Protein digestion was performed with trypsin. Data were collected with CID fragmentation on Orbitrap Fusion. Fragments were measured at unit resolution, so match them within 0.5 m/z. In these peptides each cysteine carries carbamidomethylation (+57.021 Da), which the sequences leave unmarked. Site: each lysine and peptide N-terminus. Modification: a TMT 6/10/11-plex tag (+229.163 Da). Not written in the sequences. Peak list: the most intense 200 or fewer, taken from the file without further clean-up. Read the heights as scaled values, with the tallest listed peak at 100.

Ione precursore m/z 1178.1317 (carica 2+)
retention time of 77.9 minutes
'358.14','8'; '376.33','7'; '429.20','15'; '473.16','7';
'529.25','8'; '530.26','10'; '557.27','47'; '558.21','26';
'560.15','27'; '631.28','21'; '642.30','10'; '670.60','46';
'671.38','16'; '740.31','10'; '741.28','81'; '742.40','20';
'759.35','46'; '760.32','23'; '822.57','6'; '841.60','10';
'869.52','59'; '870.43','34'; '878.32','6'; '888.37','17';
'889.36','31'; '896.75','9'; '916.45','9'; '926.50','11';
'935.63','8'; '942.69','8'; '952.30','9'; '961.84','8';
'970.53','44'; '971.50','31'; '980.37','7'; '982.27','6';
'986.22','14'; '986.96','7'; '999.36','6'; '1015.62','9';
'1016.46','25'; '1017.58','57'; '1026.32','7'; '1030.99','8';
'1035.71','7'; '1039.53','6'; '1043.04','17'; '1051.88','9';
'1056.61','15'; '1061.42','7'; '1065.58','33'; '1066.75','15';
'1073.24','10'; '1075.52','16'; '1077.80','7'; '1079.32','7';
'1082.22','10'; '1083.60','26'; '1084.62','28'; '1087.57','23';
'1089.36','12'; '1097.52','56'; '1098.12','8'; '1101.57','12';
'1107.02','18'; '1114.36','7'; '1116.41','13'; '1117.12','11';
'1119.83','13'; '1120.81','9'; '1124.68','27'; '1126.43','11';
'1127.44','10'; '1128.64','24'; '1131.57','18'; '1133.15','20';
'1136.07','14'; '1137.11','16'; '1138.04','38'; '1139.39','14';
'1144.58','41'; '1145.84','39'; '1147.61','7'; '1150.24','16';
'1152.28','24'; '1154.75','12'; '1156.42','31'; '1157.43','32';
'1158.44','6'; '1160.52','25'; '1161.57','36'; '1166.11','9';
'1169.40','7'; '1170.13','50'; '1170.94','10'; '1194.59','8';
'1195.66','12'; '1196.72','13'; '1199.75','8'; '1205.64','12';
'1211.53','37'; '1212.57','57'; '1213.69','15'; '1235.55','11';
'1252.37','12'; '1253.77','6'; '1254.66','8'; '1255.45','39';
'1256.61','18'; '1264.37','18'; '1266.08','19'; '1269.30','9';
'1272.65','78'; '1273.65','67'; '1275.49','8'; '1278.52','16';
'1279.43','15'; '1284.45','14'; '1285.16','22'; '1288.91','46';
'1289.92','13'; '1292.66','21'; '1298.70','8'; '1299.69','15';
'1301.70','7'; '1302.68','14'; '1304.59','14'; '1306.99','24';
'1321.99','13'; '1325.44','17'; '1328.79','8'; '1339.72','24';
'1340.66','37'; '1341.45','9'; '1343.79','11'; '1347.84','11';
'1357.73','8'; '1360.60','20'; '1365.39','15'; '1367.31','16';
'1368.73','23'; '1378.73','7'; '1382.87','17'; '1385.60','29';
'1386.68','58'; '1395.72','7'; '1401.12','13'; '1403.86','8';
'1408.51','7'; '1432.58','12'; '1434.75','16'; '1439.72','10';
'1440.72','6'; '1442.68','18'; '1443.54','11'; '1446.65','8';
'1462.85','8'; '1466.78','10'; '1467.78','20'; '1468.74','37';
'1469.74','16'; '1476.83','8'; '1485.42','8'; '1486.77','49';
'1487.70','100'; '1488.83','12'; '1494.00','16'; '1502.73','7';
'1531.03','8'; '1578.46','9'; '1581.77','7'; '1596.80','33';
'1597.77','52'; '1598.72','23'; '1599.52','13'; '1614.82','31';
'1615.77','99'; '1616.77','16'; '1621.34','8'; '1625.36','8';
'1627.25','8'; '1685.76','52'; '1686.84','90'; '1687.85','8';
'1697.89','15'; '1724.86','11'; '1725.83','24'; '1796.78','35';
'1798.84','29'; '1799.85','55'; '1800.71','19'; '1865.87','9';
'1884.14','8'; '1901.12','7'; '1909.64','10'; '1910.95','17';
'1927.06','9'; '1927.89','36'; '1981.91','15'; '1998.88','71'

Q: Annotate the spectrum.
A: 473.16 -> y4, 631.28 -> y6, 759.35 -> y7, 888.37 -> y8, 1016.46 -> y9, 1144.58 -> y10, 1272.65 -> y11, 1385.60 -> y12, 1486.77 -> y13, 1614.82 -> y14, 1685.76 -> y15, 1798.84 -> y16, 1927.06 -> y17, 358.14 -> b1, 429.20 -> b2, 557.27 -> b3, 869.52 -> b6, 970.53 -> b7, 1083.60 -> b8, 1339.72 -> b10, 1467.78 -> b11, 1596.80 -> b12, 1724.86 -> b13, 1254.66 -> y11-18, 1368.73 -> y12-17, 1065.58 -> b8-18, 1194.59 -> b9-17, 529.25 -> a3, 841.60 -> a6, 942.69 -> a7, 760.32 -> y7 M+1, 870.43 -> b6 M+1, 971.50 -> b7 M+1, 1066.75 -> b8-18 M+1, 1273.65 -> y11 M+1

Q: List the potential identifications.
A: QAQLAQTLQQQEQASQGLR (confidence 99%)

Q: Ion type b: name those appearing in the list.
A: b1, b2, b3, b6, b7, b8, b10, b11, b12 and b13.